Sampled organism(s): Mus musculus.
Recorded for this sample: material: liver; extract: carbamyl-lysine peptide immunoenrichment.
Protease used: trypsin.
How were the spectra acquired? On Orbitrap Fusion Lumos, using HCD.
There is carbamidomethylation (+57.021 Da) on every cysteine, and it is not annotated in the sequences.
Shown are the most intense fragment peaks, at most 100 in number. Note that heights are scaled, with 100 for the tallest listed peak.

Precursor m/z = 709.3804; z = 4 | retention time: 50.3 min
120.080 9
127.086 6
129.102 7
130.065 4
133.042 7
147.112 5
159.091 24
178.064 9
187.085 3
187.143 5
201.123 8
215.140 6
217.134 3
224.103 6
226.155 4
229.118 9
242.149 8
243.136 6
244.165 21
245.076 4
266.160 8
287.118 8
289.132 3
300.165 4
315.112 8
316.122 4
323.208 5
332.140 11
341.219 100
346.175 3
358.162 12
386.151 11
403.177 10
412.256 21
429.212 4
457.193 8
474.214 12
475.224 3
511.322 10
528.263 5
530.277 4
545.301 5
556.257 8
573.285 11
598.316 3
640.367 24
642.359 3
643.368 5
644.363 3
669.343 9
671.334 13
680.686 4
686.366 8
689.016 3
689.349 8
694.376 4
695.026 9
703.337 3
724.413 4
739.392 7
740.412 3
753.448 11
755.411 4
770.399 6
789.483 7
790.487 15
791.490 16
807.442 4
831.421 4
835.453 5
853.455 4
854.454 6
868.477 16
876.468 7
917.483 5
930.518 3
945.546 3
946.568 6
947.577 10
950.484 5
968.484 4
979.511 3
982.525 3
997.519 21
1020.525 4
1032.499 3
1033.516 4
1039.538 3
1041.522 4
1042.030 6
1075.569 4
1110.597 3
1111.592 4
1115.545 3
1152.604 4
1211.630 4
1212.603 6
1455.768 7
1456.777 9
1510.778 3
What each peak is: 120.080 = immonium F, 129.102 = y1-18, 133.042 = a1, 147.112 = y1, 159.091 = immonium W, 187.143 = int. TI-28, 201.123 = int. DI-28, 215.140 = int. TI, 226.155 = y2-18, 229.118 = int. DI, 242.149 = int. AAV, 244.165 = y2, 245.076 = int. ED, 266.160 = int. HK, 315.112 = b2-17, 323.208 = y3-18, 332.140 = b2, 341.219 = y3, 346.175 = int. PFT, 358.162 = int. IED, 386.151 = b3-17, 403.177 = b3, 412.256 = y4, 429.212 = int. LWE, 457.193 = b4-17, 474.214 = b4, 511.322 = y5, 556.257 = b5-17, 573.285 = b5, 640.367 = y6, 669.343 = b6-17, 686.366 = b6, 753.448 = y7, 868.477 = y8, 979.511 = y9-18, 997.519 = y9, 1041.522 = b17^2, 1042.030 = b17^2 M+1, 1110.597 = y10, 1111.592 = y10 M+1, 1211.630 = y11, 1455.768 = y13, 1456.777 = y13 M+1
Potential peptides: {"CK(carb)AAVLWELHKPFTIEDIEVAPPK": "favoured", "(carb)-CKAAVLWELHKPFTIEDIEVAPPK": "outside chance"}
Localization is not certain.
From protein: Alcohol dehydrogenase 1 (Adh1, P00329)
Neutral mass: 2833.492 Da